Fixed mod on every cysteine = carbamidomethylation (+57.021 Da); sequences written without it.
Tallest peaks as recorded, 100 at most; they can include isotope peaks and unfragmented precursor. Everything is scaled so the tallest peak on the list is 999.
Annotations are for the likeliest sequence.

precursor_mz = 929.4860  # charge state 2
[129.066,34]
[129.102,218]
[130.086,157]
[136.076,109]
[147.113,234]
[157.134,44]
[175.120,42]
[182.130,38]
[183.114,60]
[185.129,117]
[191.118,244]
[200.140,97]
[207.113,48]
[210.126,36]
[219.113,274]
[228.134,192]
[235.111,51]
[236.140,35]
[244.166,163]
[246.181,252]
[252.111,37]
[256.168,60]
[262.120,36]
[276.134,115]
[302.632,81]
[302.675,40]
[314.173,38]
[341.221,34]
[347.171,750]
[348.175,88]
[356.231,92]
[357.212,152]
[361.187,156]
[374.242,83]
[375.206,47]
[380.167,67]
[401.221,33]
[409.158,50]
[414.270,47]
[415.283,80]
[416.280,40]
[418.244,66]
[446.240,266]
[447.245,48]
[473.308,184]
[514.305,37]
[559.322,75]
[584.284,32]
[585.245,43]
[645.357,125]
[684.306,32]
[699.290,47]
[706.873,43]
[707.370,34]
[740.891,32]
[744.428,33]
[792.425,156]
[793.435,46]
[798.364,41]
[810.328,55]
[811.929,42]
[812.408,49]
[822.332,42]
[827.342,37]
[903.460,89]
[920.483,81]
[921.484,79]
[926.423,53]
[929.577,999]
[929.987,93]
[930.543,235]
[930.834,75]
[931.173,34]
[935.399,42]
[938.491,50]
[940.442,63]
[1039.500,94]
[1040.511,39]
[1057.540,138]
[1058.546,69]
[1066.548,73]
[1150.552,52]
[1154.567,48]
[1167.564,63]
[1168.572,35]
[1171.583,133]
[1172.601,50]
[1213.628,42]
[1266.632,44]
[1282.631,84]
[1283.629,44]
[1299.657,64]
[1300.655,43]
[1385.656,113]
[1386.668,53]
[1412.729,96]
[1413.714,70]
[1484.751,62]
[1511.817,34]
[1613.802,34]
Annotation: y1 +K at 147.113, y2 +V at 246.181, y3 +Q at 374.242, y4 +V at 473.308, y6 +GD at 645.357, y7 +F at 792.425, y8 +Q at 920.483, y9 +H at 1057.540, y10 +N at 1171.583, y11 +Q at 1299.657, y12 +L at 1412.729, y12++ at 706.873, y13 +V at 1511.817, b2 +AF at 219.113, b3 +Q at 347.171, b4 +V at 446.240, b5 +L at 559.322, b8 +QNH at 938.491, b9 +Q at 1066.548, b10 +F at 1213.628, b12 +GD at 1385.656, b13 +V at 1484.751, y1-H2O at 129.102, y1-NH3 at 130.086, y3-H2O at 356.231, y3-NH3 at 357.212, y8-NH3 at 903.460, y10-NH3 at 1154.567, y11-NH3 at 1282.631, y14-NH3++ at 811.929, a2 at 191.118, a4 at 418.244, int. QV-CO at 200.140, int. QV at 228.134, int. NH at 252.111, int. FQ at 276.134, int. QVL at 341.221, int. QNH at 380.167, b3 isotope at 348.175, b4 isotope at 447.245, y12++ isotope at 707.370, y7 isotope at 793.435, y8 isotope at 921.484, y9 isotope at 1058.546, y11-NH3 isotope at 1283.629, y11 isotope at 1300.655, b12 isotope at 1386.668
Peptide call: AFQVLQNHQFGDVQVK
Confidence: secure
PTMs: none
Formula: C84H128N24O24
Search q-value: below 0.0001
From protein: Nucleolin (EmuJ_000462200, A0A068Y5C6)
Protein positions: 302-317
Neutral mass: 1856.957 Da

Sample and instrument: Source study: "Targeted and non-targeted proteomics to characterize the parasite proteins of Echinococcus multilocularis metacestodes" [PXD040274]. The sample was prepared from Echinococcus multilocularis. Protease used: trypsin. Fragmented by HCD.